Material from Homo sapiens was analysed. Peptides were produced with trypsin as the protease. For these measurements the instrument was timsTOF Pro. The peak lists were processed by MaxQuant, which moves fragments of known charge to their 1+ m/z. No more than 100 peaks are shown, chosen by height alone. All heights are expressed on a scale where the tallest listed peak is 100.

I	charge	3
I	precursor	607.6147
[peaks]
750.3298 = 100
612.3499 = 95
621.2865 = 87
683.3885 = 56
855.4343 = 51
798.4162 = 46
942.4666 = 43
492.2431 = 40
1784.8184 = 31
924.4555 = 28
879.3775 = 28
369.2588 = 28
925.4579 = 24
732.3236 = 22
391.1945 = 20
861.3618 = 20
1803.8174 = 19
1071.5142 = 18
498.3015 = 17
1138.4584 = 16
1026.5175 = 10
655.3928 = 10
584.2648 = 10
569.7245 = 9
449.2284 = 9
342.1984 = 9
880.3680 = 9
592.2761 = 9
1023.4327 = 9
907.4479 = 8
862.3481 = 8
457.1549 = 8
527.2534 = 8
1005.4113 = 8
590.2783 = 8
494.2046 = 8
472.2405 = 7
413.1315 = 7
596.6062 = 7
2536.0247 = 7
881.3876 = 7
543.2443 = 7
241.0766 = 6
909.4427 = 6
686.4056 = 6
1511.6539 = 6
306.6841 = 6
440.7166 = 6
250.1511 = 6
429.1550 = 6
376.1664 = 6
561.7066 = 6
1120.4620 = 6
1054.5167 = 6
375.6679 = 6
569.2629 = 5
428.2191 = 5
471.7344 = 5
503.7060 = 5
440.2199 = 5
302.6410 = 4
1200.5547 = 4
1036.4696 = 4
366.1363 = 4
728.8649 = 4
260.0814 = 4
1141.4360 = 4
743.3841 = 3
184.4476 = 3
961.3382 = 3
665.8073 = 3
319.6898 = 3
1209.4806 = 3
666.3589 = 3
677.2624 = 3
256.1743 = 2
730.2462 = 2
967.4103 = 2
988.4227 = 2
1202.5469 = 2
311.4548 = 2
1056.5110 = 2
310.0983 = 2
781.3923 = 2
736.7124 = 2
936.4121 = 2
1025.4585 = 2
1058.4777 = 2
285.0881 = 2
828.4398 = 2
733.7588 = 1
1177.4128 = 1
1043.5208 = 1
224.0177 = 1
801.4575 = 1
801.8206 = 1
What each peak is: 391.1945 y3, 492.2431 y4, 621.2865 y5, 750.3298 y6, 375.6679 y6^2, 879.3775 y7, 1023.4327 y9, 1138.4584 y10, 569.7245 y10^2, 1209.4806 y11, 256.1743 b2, 369.2588 b3, 498.3015 b4, 612.3499 b5, 306.6841 b5^2, 683.3885 b6, 342.1984 b6^2, 798.4162 b7, 855.4343 b8, 428.2191 b8^2, 942.4666 b9, 471.7344 b9^2, 1071.5142 b10, 1200.5547 b11, 732.3236 y6-H2O, 861.3618 y7-H2O, 862.3481 y7-NH3, 1005.4113 y9-H2O, 503.7060 y9-NH3^2, 1120.4620 y10-H2O, 666.3589 b6-NH3, 781.3923 b7-NH3, 924.4555 b9-H2O, 527.2534 b10-H2O^2, 592.2761 b11-NH3^2, 655.3928 a6, 1043.5208 a10, 925.4579 b9-H2O 13C
Top candidate: RVIENADGSEEETDTR
Estimated confidence: very high
Modified residues: none
Chemical formula: C71H117N23O33
Calculated monoisotopic mass: 1819.8184 Da
Protein match: Myosin-11 (MYH11, P35749)
Taxon: Homo sapiens
Residues the ladder does not order: R1-V2, D14-R16